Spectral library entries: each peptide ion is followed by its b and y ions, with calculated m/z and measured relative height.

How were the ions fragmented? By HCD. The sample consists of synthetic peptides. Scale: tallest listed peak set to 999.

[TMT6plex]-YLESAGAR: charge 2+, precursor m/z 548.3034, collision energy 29
175.12 999 y1+
246.16 60 y2+
393.23 509 b1+
461.25 769 y5+
506.32 210 b2+
590.29 260 y6+
635.36 709 b3+
703.37 619 y7+
722.39 260 b4+
793.43 380 b5+
850.45 789 b6+
921.49 669 b7+

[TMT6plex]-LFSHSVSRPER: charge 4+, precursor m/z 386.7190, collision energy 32
175.12 170 y1+
304.16 20 y2+
322.68 50 y5++
323.17 150 y8+++
343.25 420 b1+
352.18 20 y9+++
357.71 30 b4++
372.21 200 y6++
401.21 180 y3+
415.73 999 y7++
457.25 10 b10+++
484.26 180 y8++
490.32 360 b2+
527.77 80 y9++
577.35 350 b3+
601.31 70 y10++
644.35 20 y5+

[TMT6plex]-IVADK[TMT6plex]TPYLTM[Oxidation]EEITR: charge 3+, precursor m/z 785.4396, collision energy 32
175.12 420 y1+
276.17 70 y2+
343.25 599 b1+
389.25 240 y3+
442.32 250 b2+
493.33 290 b5++
513.36 120 b3+
518.29 260 y4+
543.85 999 b6++
592.38 10 b7++
628.39 959 b4+
634.81 40 y10++
647.34 90 y5+
673.91 509 b8++
730.45 430 b9++
780.97 220 b10++
794.37 40 y6+
854.49 130 b11++
863.97 460 y12++
895.42 80 y7+
919.01 160 b12++
921.48 40 y13++
957.00 100 y14++
983.53 200 b13++
985.64 30 b5+
1006.53 200 y15++
1040.08 50 b14++
1086.69 60 b6+
1090.60 160 b15++
1268.62 180 y10+

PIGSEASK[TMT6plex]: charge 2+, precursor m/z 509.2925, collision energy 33
211.14 310 b2+
268.17 130 b3+
355.20 70 b4+
376.28 160 y1+
460.77 80 y7++
463.31 320 y2+
484.24 50 b5+
534.34 350 y3+
555.28 20 b6+
663.39 150 y4+
750.42 130 y5+
807.44 999 y6+
920.53 100 y7+

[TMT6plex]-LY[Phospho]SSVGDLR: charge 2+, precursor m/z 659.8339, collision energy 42
175.12 260 y1+
288.20 999 y2+
343.25 120 b1+
403.23 10 y3+
460.25 20 y4+
559.32 20 y5+
586.28 50 b2+
646.35 20 y6+
673.32 40 b3+
733.38 20 y7+
760.35 60 b4+
859.42 10 b5+
916.44 20 b6+
976.41 10 y8+
1031.46 90 b7+

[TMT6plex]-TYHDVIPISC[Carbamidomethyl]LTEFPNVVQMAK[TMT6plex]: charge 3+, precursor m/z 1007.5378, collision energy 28
373.69 50 b4++
376.28 190 y1+
423.22 100 b5++
447.31 150 y2+
479.76 100 b6++
528.29 60 b7++
558.33 310 y8++
578.35 160 y3+
584.83 50 b8++
631.34 50 b3+
631.86 160 y9++
706.41 270 y4+
708.36 80 b10++
746.37 110 b4+
764.91 170 b11++
805.48 280 y5+
815.43 180 b12++
845.44 130 b5+
879.95 390 b13++
904.55 50 y6+
953.48 260 b14++
958.52 809 b6+
1018.59 70 y7+
1032.05 70 y16++
1108.57 80 b17++
1115.64 999 y8+
1168.66 100 b8+
1262.71 200 y9+
1391.76 90 y10+
1492.80 80 y11+
1528.80 50 b11+
1758.89 40 b13+

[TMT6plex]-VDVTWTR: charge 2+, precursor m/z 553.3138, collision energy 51
175.12 460 y1+
276.17 80 y2+
329.24 150 b1+
444.27 999 b2+
462.25 40 y3+
543.33 220 b3+
563.29 30 y4+
644.38 90 b4+
662.36 100 y5+
777.39 10 y6+

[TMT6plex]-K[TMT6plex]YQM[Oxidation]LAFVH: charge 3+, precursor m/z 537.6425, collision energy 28
156.08 999 y1+
255.15 98 y2+
294.22 14 b1++
402.21 14 y3+
439.78 42 b3++
513.30 70 b4++
569.84 84 b5++
605.36 324 b6++
678.89 352 b7++
728.43 197 b8++

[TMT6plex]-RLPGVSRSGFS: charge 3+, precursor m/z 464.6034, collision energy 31
106.05 922 y1+
193.64 999 b1++
250.18 423 b2++
253.12 308 y2+
298.71 77 b3++
327.22 230 b4++
370.19 38 y7++
376.75 154 b5++
386.27 154 b1+
447.23 461 y9++
498.32 38 b7++
503.77 38 y10++
553.27 77 y5+
570.35 77 b9++
640.30 846 y6+
643.88 77 b10++
739.37 230 y7+
796.39 384 y8+
893.45 423 y9+
1006.53 77 y10+

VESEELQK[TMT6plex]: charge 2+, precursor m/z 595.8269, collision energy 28
229.12 430 b2+
316.15 120 b3+
376.28 909 y1+
445.19 50 b4+
504.33 999 y2+
574.24 30 b5+
617.42 709 y3+
746.46 380 y4+
875.50 140 y5+
962.54 490 y6+
1091.58 30 y7+

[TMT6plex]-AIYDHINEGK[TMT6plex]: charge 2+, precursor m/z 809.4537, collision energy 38
301.21 579 b1+
376.28 160 y1+
414.29 440 b2+
415.22 20 b5++
433.30 390 y2+
463.77 30 y6++
521.28 20 y7++
562.34 140 y3+
577.35 140 b3+
602.81 40 y8++
659.35 70 y9++
676.38 539 y4+
692.38 999 b4+
789.47 260 y5+
829.44 420 b5+
926.53 470 y6+
942.52 150 b6+
1041.55 130 y7+
1056.57 70 b7+
1185.61 70 b8+
1204.62 140 y8+
1242.63 30 b9+
1317.70 60 y9+

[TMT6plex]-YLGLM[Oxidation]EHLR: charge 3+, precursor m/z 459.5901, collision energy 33
175.12 240 y1+
213.13 220 y3++
277.66 40 y4++
288.20 260 y2+
351.17 150 y5++
393.23 260 b1+
407.72 40 y6++
425.26 450 y3+
436.23 20 y7++
492.77 20 y8++
506.32 150 b2+
545.28 30 b7++
554.30 430 y4+
563.34 999 b3+
676.42 370 b4+
701.34 100 y5+
823.46 20 b5+
871.45 20 y7+
952.50 20 b6+

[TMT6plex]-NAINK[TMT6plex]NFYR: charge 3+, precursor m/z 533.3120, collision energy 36
175.12 999 y1+
338.18 100 y2+
344.21 250 b1+
415.25 440 b2+
478.78 80 y5++
485.25 70 y3+
500.32 420 b5++
528.33 270 b3+
535.80 100 y6++
557.34 879 b6++
592.34 160 y7++
627.86 260 y8++
630.88 619 b7++
642.38 110 b4+
712.41 569 b8++
956.55 50 y5+
1070.59 60 y6+